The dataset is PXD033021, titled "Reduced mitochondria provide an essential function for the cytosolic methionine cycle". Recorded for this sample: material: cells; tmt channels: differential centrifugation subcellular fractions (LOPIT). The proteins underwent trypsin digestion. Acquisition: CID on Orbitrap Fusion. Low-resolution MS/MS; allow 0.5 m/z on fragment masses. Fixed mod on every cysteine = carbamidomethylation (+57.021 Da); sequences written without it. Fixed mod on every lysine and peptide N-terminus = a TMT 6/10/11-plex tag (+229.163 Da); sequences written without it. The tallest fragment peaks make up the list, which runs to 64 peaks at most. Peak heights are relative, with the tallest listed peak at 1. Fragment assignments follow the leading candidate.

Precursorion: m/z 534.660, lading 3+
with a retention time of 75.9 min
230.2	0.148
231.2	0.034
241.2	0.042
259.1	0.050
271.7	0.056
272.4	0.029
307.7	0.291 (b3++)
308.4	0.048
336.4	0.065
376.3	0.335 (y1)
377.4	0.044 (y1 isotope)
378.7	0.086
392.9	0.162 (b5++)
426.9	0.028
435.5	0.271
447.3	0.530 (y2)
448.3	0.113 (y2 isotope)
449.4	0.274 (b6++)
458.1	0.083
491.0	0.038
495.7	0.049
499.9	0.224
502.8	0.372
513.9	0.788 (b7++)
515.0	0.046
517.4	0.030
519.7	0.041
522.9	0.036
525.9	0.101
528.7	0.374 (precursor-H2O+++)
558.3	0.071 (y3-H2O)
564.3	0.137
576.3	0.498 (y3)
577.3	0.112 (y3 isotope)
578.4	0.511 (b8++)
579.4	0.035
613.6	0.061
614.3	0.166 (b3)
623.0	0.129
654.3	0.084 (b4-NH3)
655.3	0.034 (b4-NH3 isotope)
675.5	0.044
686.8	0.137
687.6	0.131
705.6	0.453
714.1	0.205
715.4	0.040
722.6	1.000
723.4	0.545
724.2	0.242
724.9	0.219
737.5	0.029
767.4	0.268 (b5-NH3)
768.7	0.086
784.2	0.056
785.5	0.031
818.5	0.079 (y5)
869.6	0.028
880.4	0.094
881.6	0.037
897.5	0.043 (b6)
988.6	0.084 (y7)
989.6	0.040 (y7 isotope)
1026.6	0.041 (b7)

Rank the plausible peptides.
{"LRDGLIEEAK": "99%"}

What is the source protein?
GDP-Man:Man(3)GlcNAc(2)-PP-Dol alpha-1,2-mannosyltransferase (PAPYR_5396, A0ABQ8UI24), residues 387 to 396.

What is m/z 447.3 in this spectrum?
m/z 447.3, ion y2, the last 2 residues (AK), charge 1+.

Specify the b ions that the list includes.
b3, b5, b6, b7 and b8.